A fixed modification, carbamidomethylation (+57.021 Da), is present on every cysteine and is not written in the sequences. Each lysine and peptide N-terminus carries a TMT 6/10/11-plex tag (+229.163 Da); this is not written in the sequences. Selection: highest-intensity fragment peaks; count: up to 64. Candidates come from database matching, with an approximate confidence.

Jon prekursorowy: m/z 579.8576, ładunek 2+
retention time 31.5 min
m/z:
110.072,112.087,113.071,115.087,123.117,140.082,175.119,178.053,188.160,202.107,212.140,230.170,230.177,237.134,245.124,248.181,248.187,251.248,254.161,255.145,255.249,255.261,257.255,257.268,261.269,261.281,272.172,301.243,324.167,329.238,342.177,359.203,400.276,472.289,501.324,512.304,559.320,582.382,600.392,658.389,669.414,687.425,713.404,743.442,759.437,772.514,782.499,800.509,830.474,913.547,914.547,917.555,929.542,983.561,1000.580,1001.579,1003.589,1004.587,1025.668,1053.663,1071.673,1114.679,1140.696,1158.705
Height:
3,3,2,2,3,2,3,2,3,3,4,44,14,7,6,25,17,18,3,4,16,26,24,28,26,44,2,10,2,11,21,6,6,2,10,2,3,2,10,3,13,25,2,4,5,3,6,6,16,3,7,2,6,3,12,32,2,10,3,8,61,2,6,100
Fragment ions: y3+ = 359.20; y4+ = 472.29; y5+ = 559.32; y6+ = 658.39; y7+ = 759.44; y8+ = 830.47; b1+ = 329.24; b2+ = 400.28; b3+ = 501.32; b4+ = 600.39; b5+ = 687.43; b6+ = 800.51; b8+ = 1053.66; y2-NH3+ = 245.12; y3-NH3+ = 342.18; b4-H2O+ = 582.38; b5-H2O+ = 669.41; b6-H2O+ = 782.50; a1+ = 301.24; a6+ = 772.51; a8+ = 1025.67; precursor+ = 1158.71; immonium R-NH3 = 112.09; tag ion = 230.17
Call: VATVSLPRS (high, 99%)
PTMs: only the fixed ones
Chemical formula: C48[13C]4H92N13[15N]O15
Calculated monoisotopic mass: 1157.6971 Da
Bond coverage: 7 of 8
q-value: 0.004
Source protein: Trypsin (P00761)
Residues: 108-116
Order taken from the database: P7-R8

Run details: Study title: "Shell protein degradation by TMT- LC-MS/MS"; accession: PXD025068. Source species: Spondylus gaederopus. Recorded for this sample: material: shell powder; extract: intracrystalline proteins, acid-soluble and acid-insoluble matrix combined; treatment: artificial ageing by heating at 110 °C; tmt channels: heating times 0, 1, 2, 4, 8, 16, 24, 48, 96, 240 h plus blank. The proteins were cleaved with trypsin. The instrument in this experiment was Q Exactive HF.